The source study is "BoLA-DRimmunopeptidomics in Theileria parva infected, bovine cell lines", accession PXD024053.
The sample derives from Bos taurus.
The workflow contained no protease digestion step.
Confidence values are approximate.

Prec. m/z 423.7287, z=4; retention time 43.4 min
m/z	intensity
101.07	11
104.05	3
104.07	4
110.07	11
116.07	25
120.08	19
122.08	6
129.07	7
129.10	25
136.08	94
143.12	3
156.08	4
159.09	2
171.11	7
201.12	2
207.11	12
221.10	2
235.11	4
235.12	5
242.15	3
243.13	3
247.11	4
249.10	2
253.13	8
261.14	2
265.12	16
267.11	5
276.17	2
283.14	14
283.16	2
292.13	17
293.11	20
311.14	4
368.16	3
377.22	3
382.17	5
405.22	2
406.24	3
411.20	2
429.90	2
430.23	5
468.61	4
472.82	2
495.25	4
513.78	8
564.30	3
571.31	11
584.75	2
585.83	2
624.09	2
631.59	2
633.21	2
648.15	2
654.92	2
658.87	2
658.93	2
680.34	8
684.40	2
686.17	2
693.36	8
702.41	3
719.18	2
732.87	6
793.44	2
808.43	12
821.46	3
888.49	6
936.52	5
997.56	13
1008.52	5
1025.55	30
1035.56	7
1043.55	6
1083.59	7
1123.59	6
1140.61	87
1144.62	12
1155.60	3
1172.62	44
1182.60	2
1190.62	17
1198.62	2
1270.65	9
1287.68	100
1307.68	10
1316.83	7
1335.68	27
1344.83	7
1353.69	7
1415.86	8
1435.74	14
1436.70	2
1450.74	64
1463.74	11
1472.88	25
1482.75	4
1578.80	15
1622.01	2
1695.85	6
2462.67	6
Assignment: IGAYFGFKKNAIEHP [high]
Molecular formula: C81H118N20O20
Bond coverage: 13 of 14
Organism: Bos taurus
Observed mass: 1690.886 Da
Residues the ladder does not order: N10-A11
Interpreted peaks:
101.07 → GA-28 internal
110.07 → Imm-H
116.07 → y1
120.08 → Imm-F
129.07 → GA internal
136.08 → Imm-Y
143.12 → a2
171.11 → b2
207.11 → AY-28 internal
235.11 → AY internal
235.12 → y2-18
242.15 → b3
243.13 → IE internal
249.10 → EH-18 internal
253.13 → y2
267.11 → EH internal
276.17 → FK internal
283.14 → YF-28 internal
292.13 → GAY internal
311.14 → YF internal
368.16 → YFG internal
382.17 → y3
429.90 → y11^3
495.25 → y4
680.34 → y6
808.43 → y7
936.52 → y8
1083.59 → y9
1123.59 → y10-17
1140.61 → y10
1270.65 → y11-17
1287.68 → y11
1450.74 → y12
1578.80 → y14